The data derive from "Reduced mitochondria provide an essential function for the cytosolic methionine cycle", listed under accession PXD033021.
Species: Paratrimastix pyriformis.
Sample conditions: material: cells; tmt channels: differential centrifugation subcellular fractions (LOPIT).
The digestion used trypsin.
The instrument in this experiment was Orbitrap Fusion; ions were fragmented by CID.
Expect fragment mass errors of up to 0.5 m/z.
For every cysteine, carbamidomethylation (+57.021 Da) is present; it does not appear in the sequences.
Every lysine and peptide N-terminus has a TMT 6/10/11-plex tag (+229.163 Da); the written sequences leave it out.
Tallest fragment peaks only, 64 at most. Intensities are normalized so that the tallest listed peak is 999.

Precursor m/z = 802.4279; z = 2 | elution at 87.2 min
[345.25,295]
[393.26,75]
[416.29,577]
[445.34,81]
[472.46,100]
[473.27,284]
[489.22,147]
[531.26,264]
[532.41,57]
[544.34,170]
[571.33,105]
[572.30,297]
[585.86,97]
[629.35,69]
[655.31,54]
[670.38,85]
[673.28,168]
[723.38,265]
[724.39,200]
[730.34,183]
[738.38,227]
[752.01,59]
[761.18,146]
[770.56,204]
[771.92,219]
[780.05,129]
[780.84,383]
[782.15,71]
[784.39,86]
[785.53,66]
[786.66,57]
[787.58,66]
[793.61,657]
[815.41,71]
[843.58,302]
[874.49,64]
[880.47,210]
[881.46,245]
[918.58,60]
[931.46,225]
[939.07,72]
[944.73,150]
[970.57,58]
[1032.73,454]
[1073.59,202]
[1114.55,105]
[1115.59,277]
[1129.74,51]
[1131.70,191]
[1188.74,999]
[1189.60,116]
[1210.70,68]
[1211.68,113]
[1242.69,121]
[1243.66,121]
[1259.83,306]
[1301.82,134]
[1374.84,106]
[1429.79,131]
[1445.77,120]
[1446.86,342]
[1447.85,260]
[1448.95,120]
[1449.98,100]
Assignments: {"y3 +LQR": 416.29, "y4 +D": 531.26, "y6 +TE": 761.18, "y7 +L": 874.49, "y8 +G": 931.46, "y9 +T": 1032.73, "y10 +V": 1131.70, "y11 +Q": 1259.83, "b1 +D": 345.25, "b2 +Q": 473.27, "b3 +V": 572.30, "b4 +T": 673.28, "b5 +G": 730.34, "b6 +L": 843.58, "b7 +T": 944.73, "b8 +E": 1073.59, "b9 +D": 1188.74, "b10 +L": 1301.82, "b11 +Q": 1429.79, "y10-NH3": 1114.55, "y11-NH3": 1242.69, "b4-H2O": 655.31, "a2": 445.34, "a3": 544.34, "a6": 815.41, "prec-H2O^2+": 793.61, "y4 13C": 532.41, "b9 13C": 1189.60}
Putative peptide: DQVTGLTEDLQR
Certainty: 99%
Theoretical neutral mass: 1602.8416 Da
Explained intensity: 57%
Bonds covered: 11 of 11
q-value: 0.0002
Precursor neutral mass: 1602.841 Da